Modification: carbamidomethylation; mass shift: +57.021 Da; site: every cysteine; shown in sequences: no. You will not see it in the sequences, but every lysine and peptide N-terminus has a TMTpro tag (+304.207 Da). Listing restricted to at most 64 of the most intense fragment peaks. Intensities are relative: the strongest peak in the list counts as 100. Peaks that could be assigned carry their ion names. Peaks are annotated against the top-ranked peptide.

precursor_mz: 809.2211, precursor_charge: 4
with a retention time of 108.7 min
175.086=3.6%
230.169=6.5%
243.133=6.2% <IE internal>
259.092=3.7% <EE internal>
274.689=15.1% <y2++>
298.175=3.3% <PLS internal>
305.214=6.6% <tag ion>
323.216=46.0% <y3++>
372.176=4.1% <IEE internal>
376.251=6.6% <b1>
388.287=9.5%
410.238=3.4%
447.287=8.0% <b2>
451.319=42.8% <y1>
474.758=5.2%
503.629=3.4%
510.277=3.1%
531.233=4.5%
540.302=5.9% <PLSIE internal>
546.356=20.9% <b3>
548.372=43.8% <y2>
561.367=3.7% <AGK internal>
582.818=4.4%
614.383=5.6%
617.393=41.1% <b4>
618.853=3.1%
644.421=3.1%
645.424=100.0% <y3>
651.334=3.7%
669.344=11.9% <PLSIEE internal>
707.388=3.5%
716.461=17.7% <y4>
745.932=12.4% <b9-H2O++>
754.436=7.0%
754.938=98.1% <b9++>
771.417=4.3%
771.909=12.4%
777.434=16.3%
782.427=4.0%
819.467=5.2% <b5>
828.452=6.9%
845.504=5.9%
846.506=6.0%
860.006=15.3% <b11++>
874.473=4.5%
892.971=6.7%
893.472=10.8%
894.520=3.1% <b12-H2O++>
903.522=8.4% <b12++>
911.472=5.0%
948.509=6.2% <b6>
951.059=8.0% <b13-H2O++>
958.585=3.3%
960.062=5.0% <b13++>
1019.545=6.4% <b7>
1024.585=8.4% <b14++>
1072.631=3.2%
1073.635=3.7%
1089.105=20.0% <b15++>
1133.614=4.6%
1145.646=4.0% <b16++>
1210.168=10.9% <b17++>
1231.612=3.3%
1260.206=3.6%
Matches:
* AAVAW(+15.99)EAGKPLSIEEIEVAPPK, probability 90%
Mods: oxidation on W5 | Formula: C130[13C]21H244N28[15N]6O42 | Calculated monoisotopic mass: 3232.8529 Da | Precursor mass error: +0.7 ppm | Explained intensity: 77% | From protein: Alcohol dehydrogenase class-3 (ADH5, P11766) | Organism: Homo sapiens | Neutral mass: 3232.855 Da

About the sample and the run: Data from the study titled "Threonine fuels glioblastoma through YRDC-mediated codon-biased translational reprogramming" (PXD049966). This one is from Homo sapiens. The study asks how threonine and the tRNA t6A-modifying enzyme YRDC support elevated translation in glioblastoma stem cells. Proteomes of patient-derived glioblastoma stem cells grown in control or threonine-altered medium were compared using multiplexed TMTpro labelling. Experimental condition: strain: GSC456; material: glioblastoma stem cells; health: glioblastoma; fraction: 04. The proteins were cleaved with trypsin. Fragmentation: HCD; instrument: Orbitrap Fusion Lumos.